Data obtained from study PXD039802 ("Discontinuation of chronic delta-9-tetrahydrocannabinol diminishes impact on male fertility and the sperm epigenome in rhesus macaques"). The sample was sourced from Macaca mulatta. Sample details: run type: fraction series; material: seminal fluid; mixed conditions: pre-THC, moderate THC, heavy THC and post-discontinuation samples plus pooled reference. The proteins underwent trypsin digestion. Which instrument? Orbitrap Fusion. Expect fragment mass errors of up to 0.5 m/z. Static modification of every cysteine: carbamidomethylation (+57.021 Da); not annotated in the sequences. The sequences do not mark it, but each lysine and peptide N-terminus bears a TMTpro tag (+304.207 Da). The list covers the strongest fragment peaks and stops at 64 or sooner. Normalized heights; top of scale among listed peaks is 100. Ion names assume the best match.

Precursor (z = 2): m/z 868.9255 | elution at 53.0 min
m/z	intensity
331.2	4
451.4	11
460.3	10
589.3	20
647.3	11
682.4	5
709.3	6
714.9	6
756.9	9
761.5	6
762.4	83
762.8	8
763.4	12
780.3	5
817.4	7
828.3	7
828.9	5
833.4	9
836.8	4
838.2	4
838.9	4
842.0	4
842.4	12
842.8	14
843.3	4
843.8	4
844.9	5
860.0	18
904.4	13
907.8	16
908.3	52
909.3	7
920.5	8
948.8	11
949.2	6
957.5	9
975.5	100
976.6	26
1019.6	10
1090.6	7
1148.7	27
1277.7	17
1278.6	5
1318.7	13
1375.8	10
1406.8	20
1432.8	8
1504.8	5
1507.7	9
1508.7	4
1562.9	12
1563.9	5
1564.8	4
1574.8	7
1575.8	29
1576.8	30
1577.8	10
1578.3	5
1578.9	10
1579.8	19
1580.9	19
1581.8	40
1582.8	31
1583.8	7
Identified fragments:
331.2 y3
460.3 y4
589.3 y5
647.3 b4
762.4 b5
817.4 y7
833.4 b6
860.0 prec-18^2
904.4 y8
920.5 b7
957.5 y9-18
975.5 y9
976.6 y9 iso1
1019.6 b8
1090.6 y10
1148.7 b9
1277.7 b10
1278.6 b10 iso1
1318.7 y12
1375.8 y13
1406.8 b11
1562.9 b13
1563.9 b13 iso1
Rank 1: GGPMDASVEEEGVR, confident
Theoretical neutral mass: 1735.8372 Da | Mass error: -0.4 ppm | Cleavages seen: 11 of 13 | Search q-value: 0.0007 | Protein: Cystatin-C (CST3, O19092) | Residues: 37-50 | Taxon: Macaca mulatta | Neutral mass: 1735.836 Da | Residues whose order the peaks leave open: P3-M4, G12-V13